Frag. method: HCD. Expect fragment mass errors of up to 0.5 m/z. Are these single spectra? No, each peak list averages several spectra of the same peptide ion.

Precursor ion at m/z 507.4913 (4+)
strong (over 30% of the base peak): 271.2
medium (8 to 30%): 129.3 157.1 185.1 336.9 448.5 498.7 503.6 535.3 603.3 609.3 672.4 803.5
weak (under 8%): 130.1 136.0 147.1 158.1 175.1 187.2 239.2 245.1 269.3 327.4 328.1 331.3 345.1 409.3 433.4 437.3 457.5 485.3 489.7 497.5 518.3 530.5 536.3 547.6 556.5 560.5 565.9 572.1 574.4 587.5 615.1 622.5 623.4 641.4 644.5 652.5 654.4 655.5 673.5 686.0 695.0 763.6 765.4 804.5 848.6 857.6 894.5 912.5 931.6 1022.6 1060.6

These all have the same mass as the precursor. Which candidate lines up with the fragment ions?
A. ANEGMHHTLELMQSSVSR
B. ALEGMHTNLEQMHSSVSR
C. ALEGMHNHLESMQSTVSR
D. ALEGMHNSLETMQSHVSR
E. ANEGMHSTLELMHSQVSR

B (ALEGMHTNLEQMHSSVSR). Ion matches (b and y): 10 for A, 20 for B, 10 for C, 11 for D and 8 for E.

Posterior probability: 0.99
Matched peaks:
mz,ion
157.1,a2 or y1-H2O
175.1,y1
185.1,b2
336.9,y6++
448.5,y4
498.7,b13+++
535.3,y5
536.3,y5 isotope
587.5,y10++
644.5,y11++
654.4,y6-H2O
672.4,y6
673.5,y6 isotope
695.0,y12++
763.6,y13++
803.5,y7
804.5,y7 isotope
857.6,y15++
931.6,y8
1060.6,y9